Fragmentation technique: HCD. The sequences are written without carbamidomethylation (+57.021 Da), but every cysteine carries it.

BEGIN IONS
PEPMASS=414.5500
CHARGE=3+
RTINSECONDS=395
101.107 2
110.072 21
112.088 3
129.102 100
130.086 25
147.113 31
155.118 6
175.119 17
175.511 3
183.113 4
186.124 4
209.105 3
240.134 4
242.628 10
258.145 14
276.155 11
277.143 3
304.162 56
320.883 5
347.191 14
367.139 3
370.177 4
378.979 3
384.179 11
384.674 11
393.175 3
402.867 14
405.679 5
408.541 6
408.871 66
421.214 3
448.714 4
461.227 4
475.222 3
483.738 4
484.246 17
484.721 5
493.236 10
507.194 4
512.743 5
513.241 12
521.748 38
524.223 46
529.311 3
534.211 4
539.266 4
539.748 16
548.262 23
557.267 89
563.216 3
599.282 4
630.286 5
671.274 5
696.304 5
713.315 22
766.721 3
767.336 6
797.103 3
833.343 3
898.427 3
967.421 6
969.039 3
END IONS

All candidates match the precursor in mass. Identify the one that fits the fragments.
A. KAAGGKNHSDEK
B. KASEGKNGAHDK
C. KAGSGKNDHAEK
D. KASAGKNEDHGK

Candidate C, KAGSGKNDHAEK.

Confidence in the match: 0.90
Ion assignments: 129.102 y1-H2O | 557.267 y11^2 | 408.871 prec-NH3^3 | 521.748 y10^2 | 147.113 y1 | 130.086 y1-NH3 | 548.262 b11^2 | 713.315 y6 | 110.072 immonium H | 484.246 y4 | 539.748 b11-NH3^2 | 347.191 y3 | 258.145 y2-H2O | 513.241 y10-NH3^2 | 276.155 y2 | 242.628 y4^2 | 493.236 y9^2 | 408.541 prec-H2O^3 | 696.304 y6-NH3 | 484.721 y9-NH3^2 | 512.743 y10-H2O^2 | 599.282 y5 | 240.134 b3-NH3 | 186.124 int GK | 539.266 b11-H2O^2 | 183.113 b2-NH3 | 483.738 b10^2 | 475.222 b10-NH3^2 | 898.427 y8 | 529.311 b6 | 421.214 y7^2 | 209.105 int HA | 101.107 a1